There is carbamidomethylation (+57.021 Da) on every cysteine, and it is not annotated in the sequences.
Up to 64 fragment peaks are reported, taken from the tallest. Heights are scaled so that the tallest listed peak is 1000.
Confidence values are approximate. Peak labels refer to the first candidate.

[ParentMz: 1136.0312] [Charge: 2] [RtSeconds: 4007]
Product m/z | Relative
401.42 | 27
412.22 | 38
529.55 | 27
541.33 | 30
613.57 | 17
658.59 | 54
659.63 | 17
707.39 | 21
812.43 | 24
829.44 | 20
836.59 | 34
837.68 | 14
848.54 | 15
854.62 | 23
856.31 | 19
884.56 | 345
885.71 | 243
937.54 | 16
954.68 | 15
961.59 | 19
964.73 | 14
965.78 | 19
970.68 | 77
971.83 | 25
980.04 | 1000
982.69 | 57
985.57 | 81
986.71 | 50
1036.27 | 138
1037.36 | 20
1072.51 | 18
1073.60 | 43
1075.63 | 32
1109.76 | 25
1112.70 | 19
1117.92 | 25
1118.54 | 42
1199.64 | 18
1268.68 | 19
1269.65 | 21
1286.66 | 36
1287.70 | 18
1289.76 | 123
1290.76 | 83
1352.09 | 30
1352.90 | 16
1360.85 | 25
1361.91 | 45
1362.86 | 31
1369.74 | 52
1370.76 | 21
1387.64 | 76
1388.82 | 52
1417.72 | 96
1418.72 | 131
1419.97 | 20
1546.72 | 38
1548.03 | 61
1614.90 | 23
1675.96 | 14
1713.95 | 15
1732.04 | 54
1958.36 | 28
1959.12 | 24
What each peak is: 401.42 y3 | 529.55 y4 | 658.59 y5 | 884.56 y7 | 985.57 y8 | 1289.76 y11 | 1360.85 y12 | 1417.72 y13 | 1546.72 y14 | 1732.04 y16 | 1036.27 y19²⁺ | 854.62 b8 | 982.69 b10 | 1199.64 b12 | 1286.66 b13 | 1387.64 b14 | 970.68 y18-H2O²⁺ | 707.39 b7-H2O | 836.59 b8-H2O | 1269.65 b13-NH3 | 1369.74 b14-H2O | 659.63 y5+i | 837.68 b8-H2O+i | 885.71 y7+i | 986.71 y8+i | 1287.70 b13+i | 1290.76 y11+i | 1388.82 b14+i
Candidate sequences:
  EALPEGQEGACGSTPEEQLLR, probability 0.99
Modifications: only the fixed ones
Calculated mass: 2270.0485 Da
Precursor error: -0.3 ppm
Bonds covered: 12 of 20
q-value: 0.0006
Taxon: Myxococcus xanthus
Specificity: one end was not made by the enzyme

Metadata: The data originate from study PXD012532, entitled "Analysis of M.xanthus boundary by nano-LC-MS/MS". Biological source: Myxococcus xanthus DK 1622. Colony cells at interaction zone scraped from CTT agar, sonicated in PBS, reduced/alkylated, filter desalted, trypsin in-solution digest, ZipTip C18; nano-LC C18 (Reprosil) 120 min gradient, LTQ Orbitrap Velos Pro, DDA top10 CID. Conditions of this sample: strain: DK1622; material: colony cells from interaction zone; medium: CTT agar (1.5%); pairing: wild type with wild type (non-boundary); genotype: wild type. Proteins were cut into peptides with trypsin. Recorded with CID fragmentation (instrument: LTQ Orbitrap Velos). Expect fragment mass errors of up to 0.5 m/z.